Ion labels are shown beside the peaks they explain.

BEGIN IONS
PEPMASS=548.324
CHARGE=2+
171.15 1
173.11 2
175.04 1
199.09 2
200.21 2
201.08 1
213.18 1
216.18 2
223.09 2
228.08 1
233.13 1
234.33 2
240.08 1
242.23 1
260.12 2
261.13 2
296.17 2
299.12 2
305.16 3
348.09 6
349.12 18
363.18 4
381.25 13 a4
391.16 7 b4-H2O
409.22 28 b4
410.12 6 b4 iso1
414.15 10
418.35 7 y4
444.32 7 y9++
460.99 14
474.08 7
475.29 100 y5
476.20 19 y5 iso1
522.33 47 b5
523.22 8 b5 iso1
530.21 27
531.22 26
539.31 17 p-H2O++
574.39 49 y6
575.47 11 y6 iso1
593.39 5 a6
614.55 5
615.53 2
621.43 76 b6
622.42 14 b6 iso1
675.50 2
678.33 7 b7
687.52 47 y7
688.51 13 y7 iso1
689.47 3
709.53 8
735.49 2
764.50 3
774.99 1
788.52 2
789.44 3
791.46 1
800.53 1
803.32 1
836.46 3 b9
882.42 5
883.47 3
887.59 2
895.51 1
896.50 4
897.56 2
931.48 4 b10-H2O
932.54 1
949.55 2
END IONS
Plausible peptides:
#1 [-17.0265]-QPSILVGGTLK	secure, 99%
Chemical formula: C50H86N12O15; Bond coverage: 6 of 10; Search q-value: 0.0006; Neutral mass: 1094.633 Da

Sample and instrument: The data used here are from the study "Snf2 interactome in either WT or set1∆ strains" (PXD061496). Taxonomy: Saccharomyces cerevisiae. The sample: material: Snf2-GFP affinity purification; extract: GFP nanobody pull-down, in-gel trypsin digest. Proteolytic enzyme: trypsin. The spectra were recorded on Orbitrap Fusion. Fragment masses are of low resolution, good to about 0.5 m/z.